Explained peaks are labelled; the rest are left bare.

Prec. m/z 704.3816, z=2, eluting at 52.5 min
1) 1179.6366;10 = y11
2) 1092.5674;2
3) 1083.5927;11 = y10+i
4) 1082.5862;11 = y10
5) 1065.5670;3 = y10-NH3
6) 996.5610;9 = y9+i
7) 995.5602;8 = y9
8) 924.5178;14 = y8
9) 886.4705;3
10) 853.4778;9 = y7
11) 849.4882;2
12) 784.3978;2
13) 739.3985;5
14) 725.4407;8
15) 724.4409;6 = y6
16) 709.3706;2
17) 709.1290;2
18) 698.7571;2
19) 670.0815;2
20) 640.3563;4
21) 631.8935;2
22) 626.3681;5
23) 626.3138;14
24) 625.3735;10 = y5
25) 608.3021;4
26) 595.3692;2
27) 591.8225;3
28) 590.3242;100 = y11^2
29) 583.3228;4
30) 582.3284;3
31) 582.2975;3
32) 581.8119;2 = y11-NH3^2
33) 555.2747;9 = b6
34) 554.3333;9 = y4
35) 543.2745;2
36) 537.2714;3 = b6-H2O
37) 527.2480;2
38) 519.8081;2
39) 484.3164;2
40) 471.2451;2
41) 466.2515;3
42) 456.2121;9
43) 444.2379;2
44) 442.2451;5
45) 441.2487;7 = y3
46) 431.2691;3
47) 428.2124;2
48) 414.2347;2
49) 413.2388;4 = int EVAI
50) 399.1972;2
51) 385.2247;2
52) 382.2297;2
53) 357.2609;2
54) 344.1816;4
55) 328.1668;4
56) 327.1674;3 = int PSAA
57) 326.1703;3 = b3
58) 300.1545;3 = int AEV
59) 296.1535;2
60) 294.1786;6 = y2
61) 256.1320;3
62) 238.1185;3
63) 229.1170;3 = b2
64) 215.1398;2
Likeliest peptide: EVPSAAEVAIFFK
Match probability: 0.99
Lower-ranked matches: none
PTMs: none
Precursor error: +2.9 ppm
Matched intensity: 64%
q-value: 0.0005
Neutral mass: 1406.749 Da
Order not fixed by the main ion series: E1-V2, F12-K13

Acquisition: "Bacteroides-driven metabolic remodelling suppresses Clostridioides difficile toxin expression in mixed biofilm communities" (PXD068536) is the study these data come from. Sample origin: Phocaeicola dorei CL02T00C15. The sample: strain: CL02T00C15; medium: SAB+ broth. The proteins had been digested by trypsin. Spectra from timsTOF Pro.